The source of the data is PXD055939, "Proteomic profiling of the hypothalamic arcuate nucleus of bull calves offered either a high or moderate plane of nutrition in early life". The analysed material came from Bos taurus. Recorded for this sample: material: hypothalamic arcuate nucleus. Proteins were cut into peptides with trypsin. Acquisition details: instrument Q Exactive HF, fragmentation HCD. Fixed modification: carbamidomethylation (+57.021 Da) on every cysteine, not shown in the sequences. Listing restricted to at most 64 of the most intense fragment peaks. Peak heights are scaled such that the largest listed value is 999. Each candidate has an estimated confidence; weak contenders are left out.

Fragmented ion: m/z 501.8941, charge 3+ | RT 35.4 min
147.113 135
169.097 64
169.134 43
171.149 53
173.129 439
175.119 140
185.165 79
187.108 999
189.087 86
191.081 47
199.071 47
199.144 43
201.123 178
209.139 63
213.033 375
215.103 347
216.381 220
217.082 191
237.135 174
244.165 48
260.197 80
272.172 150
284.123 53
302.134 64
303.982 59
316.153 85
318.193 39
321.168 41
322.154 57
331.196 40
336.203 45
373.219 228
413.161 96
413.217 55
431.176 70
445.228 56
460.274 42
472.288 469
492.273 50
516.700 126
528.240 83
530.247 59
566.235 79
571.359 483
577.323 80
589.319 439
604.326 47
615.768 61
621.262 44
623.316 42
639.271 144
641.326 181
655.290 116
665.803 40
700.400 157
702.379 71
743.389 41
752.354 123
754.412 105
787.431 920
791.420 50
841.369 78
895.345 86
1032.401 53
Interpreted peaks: {"175.119": "y1", "516.700": "y8++", "566.235": "y9++", "615.768": "y10++", "895.345": "y7", "1032.401": "y8"}
Peptide call: SSVVVHCSDGWDR, high
Chemical formula: C62H94N20O22S
Cleavages seen: 5 of 12
Residues the ladder does not order: S1-V3, C7-D12
Looks chimeric with: DVSEVVTPR/2 at m/z 501.27, with b2 215.103, y2 272.172, b3 302.134, y3 373.219, b4 431.176, y4 472.288, b5 530.247, y5 571.359, y6 700.400, y7 787.431